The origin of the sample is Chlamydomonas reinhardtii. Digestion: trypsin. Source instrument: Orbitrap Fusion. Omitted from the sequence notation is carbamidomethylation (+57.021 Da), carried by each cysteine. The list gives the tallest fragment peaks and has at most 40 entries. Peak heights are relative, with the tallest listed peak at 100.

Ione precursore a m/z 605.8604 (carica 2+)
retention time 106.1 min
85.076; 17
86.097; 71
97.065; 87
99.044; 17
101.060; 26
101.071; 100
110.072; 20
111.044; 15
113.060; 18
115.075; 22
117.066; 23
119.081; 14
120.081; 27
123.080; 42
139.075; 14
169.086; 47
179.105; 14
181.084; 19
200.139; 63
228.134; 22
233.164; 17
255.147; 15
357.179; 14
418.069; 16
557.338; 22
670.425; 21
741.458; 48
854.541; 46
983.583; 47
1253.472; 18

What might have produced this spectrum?
NLELALVSVPR (confident, 99%)

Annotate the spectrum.
immonium L/I	86.097
a2	200.139
b2	228.134
y2-NH3	255.147
b3	357.179
y5	557.338
y6	670.425
y7	741.458
y8	854.541
y9	983.583

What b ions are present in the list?
b2 and b3.

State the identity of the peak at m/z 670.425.
m/z: 670.425 | Ion: y6 | Description: the last 6 residues (LVSVPR), charge 1+

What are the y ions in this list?
y5, y6, y7, y8 and y9.